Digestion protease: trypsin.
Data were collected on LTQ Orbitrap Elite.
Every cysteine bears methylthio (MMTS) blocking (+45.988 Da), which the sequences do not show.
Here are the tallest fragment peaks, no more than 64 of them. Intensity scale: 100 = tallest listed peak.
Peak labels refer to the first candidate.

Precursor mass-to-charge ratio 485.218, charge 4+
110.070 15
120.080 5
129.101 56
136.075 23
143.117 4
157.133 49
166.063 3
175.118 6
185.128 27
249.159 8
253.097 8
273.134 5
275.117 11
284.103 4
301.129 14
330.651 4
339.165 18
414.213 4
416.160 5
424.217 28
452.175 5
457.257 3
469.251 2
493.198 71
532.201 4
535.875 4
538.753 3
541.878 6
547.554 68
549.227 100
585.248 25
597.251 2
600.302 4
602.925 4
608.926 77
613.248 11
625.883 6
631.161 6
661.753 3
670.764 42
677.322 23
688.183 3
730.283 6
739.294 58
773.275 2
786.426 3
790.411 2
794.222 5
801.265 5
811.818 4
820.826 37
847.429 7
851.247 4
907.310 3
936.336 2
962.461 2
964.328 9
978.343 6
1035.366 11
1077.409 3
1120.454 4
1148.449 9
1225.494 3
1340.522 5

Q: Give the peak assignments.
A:
175.118 → y1
452.175 → y3
549.227 → y4
275.117 → y4++
677.322 → y5
339.165 → y5++
790.411 → y6
847.429 → y7
424.217 → y7++
962.461 → y8
538.753 → y9++
1225.494 → y10
613.248 → y10++
1340.522 → y11
670.764 → y11++
739.294 → y12++
493.198 → y12+++
820.826 → y13++
547.554 → y13+++
585.248 → y14+++
608.926 → y15+++
185.128 → b2
1148.449 → b10
532.201 → y4-NH3
330.651 → y5-NH3++
661.753 → y11-H2O++
730.283 → y12-H2O++
811.818 → y13-H2O++
157.133 → a2
1120.454 → a10
273.134 → internal YH-CO
301.129 → internal YH
414.213 → internal IYH
416.160 → internal YHD
110.070 → H immonium
136.075 → Y immonium

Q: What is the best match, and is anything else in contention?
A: IAIYHDCNDGIKPCQR [99%]